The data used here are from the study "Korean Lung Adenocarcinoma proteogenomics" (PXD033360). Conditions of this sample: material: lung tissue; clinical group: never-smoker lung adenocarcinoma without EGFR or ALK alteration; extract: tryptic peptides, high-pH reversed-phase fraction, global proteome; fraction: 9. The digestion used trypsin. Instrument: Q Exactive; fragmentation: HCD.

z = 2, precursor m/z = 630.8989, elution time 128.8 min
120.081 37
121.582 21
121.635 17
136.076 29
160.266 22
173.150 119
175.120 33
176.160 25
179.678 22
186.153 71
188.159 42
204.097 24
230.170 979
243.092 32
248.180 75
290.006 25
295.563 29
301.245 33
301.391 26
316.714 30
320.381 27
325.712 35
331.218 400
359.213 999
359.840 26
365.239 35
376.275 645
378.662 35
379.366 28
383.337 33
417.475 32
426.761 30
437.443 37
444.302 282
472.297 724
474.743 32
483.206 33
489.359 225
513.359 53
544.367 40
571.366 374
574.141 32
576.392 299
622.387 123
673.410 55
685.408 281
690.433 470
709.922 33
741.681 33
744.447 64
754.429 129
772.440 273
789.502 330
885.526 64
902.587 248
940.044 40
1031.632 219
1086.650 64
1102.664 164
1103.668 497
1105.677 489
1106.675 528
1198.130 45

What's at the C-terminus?
K, lysine.

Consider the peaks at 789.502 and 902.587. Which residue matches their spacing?
They sit 113.085 apart, and that matches leucine or isoleucine (L/I) (residue mass 113.084).

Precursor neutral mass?
Mass (neutral) 1259.783 Da, computed as (m/z − 1.00728) × 2.

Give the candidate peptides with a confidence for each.
(tmt)-EIVNSLK(tmt)
Conf.: 0.99

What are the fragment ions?
cleaved tag: 230.170
a1: 331.218
b1: 359.213
y1: 376.275
a2: 444.302
b2: 472.297
y2: 489.359
b3: 571.366
y3: 576.392
parent-NH3++: 622.387
y4-NH3: 673.410
b4: 685.408
y4: 690.433
a5: 744.447
b5-H2O: 754.429
b5: 772.440
y5: 789.502
b6: 885.526
y6: 902.587

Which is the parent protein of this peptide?
Fibroleukin (FGL2, Q14314), residues 87 to 93.

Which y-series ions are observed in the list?
y1, y2, y3, y4, y5 and y6.